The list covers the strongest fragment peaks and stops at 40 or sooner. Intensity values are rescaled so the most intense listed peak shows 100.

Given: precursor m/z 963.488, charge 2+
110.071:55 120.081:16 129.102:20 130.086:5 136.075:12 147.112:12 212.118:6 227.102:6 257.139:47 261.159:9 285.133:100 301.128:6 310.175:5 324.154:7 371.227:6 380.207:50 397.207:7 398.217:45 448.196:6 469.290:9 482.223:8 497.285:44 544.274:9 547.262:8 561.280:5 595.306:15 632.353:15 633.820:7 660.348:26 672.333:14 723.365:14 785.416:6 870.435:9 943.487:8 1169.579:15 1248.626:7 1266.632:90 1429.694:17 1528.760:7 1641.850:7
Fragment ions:
110.071 immonium H
120.081 immonium F
129.102 y1-H2O
130.086 y1-NH3
136.075 immonium Y
147.112 y1
227.102 int. PE
257.139 a2
261.159 int. FI
285.133 b2
310.175 y2
324.154 int. PPE
380.207 b3-H2O
397.207 y3
398.217 b3
469.290 a4
482.223 int. PPESA
497.285 b4
544.274 y4
595.306 int. PPESAI
632.353 a5
633.820 y11 2+
660.348 b5
672.333 y5
785.416 y6
943.487 y8
1169.579 y10
1248.626 y11-H2O
1266.632 y11
1429.694 y12
1528.760 y13
1641.850 y14
Possible sequences: {"HFIVYPPESAIQFSYK": 0.99}
Mods: none
Formula: C94H132N20O24
Monoisotopic mass: 1924.9723 Da
Intensity explained: 92%
Bonds covered: 12 of 15
Taxon: Homo sapiens
Precursor neutral mass: 1924.961 Da
Residues the ladder does not order: H1-F2, P7-E8, S9-A10

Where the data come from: Sample: Homo sapiens. Proteins were proteolysed with trypsin. Fragmentation: HCD.